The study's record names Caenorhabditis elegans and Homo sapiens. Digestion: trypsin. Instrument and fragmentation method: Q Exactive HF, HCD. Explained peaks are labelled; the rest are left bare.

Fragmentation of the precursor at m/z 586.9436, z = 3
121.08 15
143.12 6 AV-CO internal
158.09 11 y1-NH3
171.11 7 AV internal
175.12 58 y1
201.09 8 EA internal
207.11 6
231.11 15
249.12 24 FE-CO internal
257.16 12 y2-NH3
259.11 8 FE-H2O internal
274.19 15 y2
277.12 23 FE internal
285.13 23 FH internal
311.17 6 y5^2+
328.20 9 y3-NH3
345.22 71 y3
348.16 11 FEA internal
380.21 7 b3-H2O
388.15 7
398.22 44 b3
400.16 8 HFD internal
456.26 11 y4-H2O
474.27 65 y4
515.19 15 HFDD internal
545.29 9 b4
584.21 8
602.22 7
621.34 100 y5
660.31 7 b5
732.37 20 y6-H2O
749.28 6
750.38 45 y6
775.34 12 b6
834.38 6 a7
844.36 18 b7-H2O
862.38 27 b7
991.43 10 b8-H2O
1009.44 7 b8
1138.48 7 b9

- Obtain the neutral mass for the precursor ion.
  By the relation M = (m/z − 1.00728) × 3, M is 1757.809 Da.

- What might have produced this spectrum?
  1. LFHFDDSFEFEAVR (almost certain)

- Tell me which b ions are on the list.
  b3, b4, b5, b6, b7, b8 and b9.

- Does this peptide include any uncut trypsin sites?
  No.

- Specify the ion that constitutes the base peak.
  m/z 621.34 represents y5, namely the last 5 residues (FEAVR), charge 1+.

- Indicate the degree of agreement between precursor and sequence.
  The m/z should be 586.9423 in theory, so the error is +2.3 ppm.